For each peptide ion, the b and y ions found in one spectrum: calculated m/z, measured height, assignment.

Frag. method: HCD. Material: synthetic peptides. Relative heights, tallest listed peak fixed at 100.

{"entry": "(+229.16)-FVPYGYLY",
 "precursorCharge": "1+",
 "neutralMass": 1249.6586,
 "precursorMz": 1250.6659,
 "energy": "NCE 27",
 "peaks": [[476.31, 100, "b2"], [573.36, 9, "b3"], [736.42, 21, "b4"], [775.37, 23, "y6"], [793.44, 18, "b5"], [956.51, 29, "b6"], [1069.59, 20, "b7"]]}

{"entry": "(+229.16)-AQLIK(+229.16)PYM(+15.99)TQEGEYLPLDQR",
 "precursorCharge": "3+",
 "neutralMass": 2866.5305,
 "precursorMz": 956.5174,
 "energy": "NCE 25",
 "peaks": [[175.12, 3, "y1"], [301.21, 6, "b1"], [303.18, 100, "y2"], [418.20, 1, "y3"], [429.27, 4, "b2"], [506.85, 19, "b5²⁺"], [542.35, 4, "b3"], [628.34, 15, "y5"], [636.91, 3, "b7²⁺"], [655.43, 6, "b4"], [710.43, 2, "b8²⁺"], [741.43, 4, "y6"], [760.95, 2, "b9²⁺"], [824.98, 3, "b10²⁺"], [889.50, 5, "b11²⁺"], [904.49, 9, "y7"], [918.01, 1, "b12²⁺"], [982.53, 4, "b13²⁺"], [1012.69, 5, "b5"], [1064.06, 3, "b14²⁺"], [1090.55, 6, "y9"], [1120.61, 9, "b15²⁺"], [1163.60, 1, "y17²⁺"], [1219.60, 2, "y10"], [1283.19, 7, "b18²⁺"], [1284.17, 74, "y19²⁺"], [1448.70, 1, "y12"]]}

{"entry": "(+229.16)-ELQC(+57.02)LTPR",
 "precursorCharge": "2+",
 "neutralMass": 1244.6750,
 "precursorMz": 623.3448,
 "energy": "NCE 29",
 "peaks": [[175.12, 29, "y1"], [272.17, 42, "y2"], [359.21, 52, "b1"], [373.22, 12, "y3"], [472.30, 19, "b2"], [486.30, 11, "y4"], [600.36, 35, "b3"], [646.33, 18, "y5"], [760.39, 32, "b4"], [774.39, 25, "y6"], [873.47, 45, "b5"], [887.48, 62, "y7"], [974.52, 100, "b6"], [1071.57, 6, "b7"]]}

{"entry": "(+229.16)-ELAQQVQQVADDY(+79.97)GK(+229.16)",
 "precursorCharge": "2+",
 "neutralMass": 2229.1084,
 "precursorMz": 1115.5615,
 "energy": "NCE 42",
 "peaks": [[359.21, 100, "b1"], [376.28, 45, "y1"], [433.30, 26, "y2"], [472.30, 77, "b2"], [543.33, 65, "b3"], [671.39, 59, "b4"], [676.33, 24, "y3"], [791.35, 23, "y4"], [799.45, 58, "b5"], [898.52, 20, "b6"], [906.38, 10, "y5"], [977.42, 16, "y6"], [1026.58, 15, "b7"], [1076.49, 8, "y7"], [1154.64, 8, "b8"]]}

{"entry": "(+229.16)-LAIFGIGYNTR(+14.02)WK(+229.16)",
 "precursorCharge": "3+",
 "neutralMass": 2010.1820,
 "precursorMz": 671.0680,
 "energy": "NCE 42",
 "peaks": [[343.25, 79, "b1"], [366.74, 5, "y3²⁺"], [376.28, 52, "y1"], [414.29, 100, "b2"], [417.26, 3, "y4²⁺"], [527.38, 61, "b3"], [555.82, 2, "y6²⁺"], [562.36, 75, "y2"], [584.33, 7, "y7²⁺"], [640.87, 2, "y8²⁺"], [669.38, 12, "y9²⁺"], [674.44, 22, "b4"], [725.42, 3, "b11²⁺"], [731.47, 68, "b5"], [732.47, 18, "y3"], [742.91, 24, "y10²⁺"], [799.46, 12, "y11²⁺"], [834.97, 20, "y12²⁺"], [844.55, 15, "b6"], [901.57, 22, "b7"], [947.56, 4, "y5"], [1064.63, 4, "b8"], [1110.63, 3, "y6"], [1167.65, 19, "y7"], [1178.68, 3, "b9"], [1280.73, 4, "y8"], [1337.75, 17, "y9"], [1484.82, 16, "y10"], [1668.94, 4, "y12"]]}

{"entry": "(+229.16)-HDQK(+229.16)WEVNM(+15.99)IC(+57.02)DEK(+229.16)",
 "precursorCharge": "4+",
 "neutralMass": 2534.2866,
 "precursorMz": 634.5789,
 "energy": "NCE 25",
 "peaks": [[376.28, 14, "y1"], [390.69, 16, "y4²⁺"], [428.24, 4, "b6³⁺"], [447.23, 5, "y5²⁺"], [461.26, 4, "b7³⁺"], [482.26, 1, "b2"], [484.29, 3, "b4²⁺"], [499.27, 27, "b8³⁺"], [505.32, 16, "y2"], [520.75, 3, "y6²⁺"], [548.29, 100, "b9³⁺"], [577.33, 7, "b5²⁺"], [577.77, 1, "y7²⁺"], [585.98, 18, "b10³⁺"], [610.31, 1, "b3"], [620.35, 40, "y3"], [639.32, 8, "b11³⁺"], [641.85, 11, "b6²⁺"], [677.67, 10, "b12³⁺"], [691.39, 16, "b7²⁺"], [720.68, 5, "b13³⁺"], [748.41, 18, "b8²⁺"], [780.38, 65, "y4"], [821.92, 44, "b9²⁺"], [878.47, 25, "b10²⁺"], [893.46, 10, "y5"], [958.48, 2, "b11²⁺"]]}

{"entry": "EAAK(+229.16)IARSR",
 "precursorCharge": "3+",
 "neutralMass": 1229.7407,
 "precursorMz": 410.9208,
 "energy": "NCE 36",
 "peaks": [[175.12, 100, "y1"], [201.09, 37, "b2"], [262.15, 21, "y2"], [418.25, 12, "y3"], [489.29, 14, "y4"], [515.84, 16, "y7²⁺"], [528.82, 30, "b8²⁺"], [602.37, 16, "y5"], [629.38, 17, "b4"]]}

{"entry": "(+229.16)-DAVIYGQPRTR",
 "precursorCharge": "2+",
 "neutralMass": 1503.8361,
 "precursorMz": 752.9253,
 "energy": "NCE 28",
 "peaks": [[175.12, 35, "y1"], [276.17, 10, "y2"], [345.20, 79, "b1"], [416.23, 69, "b2"], [439.24, 3, "y7²⁺"], [495.78, 4, "y8²⁺"], [515.30, 89, "b3"], [529.32, 16, "y4"], [580.83, 100, "y10²⁺"], [615.35, 17, "b9²⁺"], [628.39, 52, "b4"], [665.87, 15, "b10²⁺"], [714.40, 23, "y6"], [791.45, 19, "b5"], [848.47, 19, "b6"], [877.46, 26, "y7"], [976.53, 32, "b7"], [990.55, 23, "y8"], [1073.58, 4, "b8"], [1089.62, 11, "y9"], [1160.65, 28, "y10"], [1229.68, 4, "b9"]]}

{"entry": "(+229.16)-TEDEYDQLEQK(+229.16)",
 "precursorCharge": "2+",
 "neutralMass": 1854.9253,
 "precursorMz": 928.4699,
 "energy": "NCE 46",
 "peaks": [[331.22, 30, "b1"], [376.28, 29, "y1"], [460.26, 28, "b2"], [504.33, 18, "y2"], [575.29, 100, "b3"], [633.38, 10, "y3"], [704.33, 38, "b4"], [746.46, 5, "y4"], [867.39, 10, "b5"], [874.52, 2, "y5"], [982.42, 49, "b6"], [1110.48, 10, "b7"], [1223.56, 1, "b8"]]}